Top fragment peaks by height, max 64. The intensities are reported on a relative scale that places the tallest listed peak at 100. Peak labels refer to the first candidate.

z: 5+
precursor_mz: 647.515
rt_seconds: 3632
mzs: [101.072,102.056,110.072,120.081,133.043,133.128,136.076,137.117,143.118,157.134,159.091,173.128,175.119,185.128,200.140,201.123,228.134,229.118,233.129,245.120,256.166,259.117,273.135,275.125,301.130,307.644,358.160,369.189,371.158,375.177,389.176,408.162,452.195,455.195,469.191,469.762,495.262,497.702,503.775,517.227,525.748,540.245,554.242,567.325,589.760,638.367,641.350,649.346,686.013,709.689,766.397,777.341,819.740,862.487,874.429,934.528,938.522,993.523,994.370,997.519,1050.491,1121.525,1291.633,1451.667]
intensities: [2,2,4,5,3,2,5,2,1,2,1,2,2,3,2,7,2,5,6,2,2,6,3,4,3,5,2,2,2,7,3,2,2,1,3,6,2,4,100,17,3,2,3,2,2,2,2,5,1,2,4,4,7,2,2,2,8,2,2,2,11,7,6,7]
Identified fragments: {"175.119": "y1", "567.325": "y5", "638.367": "y6", "503.775": "y9++", "686.013": "y17+++", "709.689": "y18+++", "766.397": "y20+++", "819.740": "y21+++", "275.125": "b2", "517.227": "b4", "259.117": "b4++", "307.644": "b5++", "777.341": "b6", "469.191": "b7++", "497.702": "b8++", "554.242": "b9++", "589.760": "b10++", "495.262": "y9-NH3++", "371.158": "b3-H2O", "157.134": "IA-CO internal", "185.128": "IA internal", "369.189": "DPR internal", "101.072": "Q immonium", "102.056": "E immonium", "110.072": "H immonium", "120.081": "F immonium", "133.043": "C(cam) immonium", "136.076": "Y immonium"}
Top hit: HHNQPYC(cam)GIAPYIREFEDPRDAPPPTR 0.99
Elemental formula: C143H209N43O42S
Monoisotopic mass: 3232.5261 Da
Intensity explained: 61%
Bonds covered: 12 of 26
Order not shown by the fragments: N3-Q4, P11-D18, P19-D21, P23-T26

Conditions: Sample species: Homo sapiens. Conditions of this sample: extract: whole proteome; method: triplex SILAC (light/medium/heavy), basic reversed-phase fractionation, Q Exactive; silac mix: light DMSO, medium lenalidomide 1 uM, heavy lenalidomide 10 uM; fraction: 09. The proteins underwent trypsin digestion. Frag. method: HCD.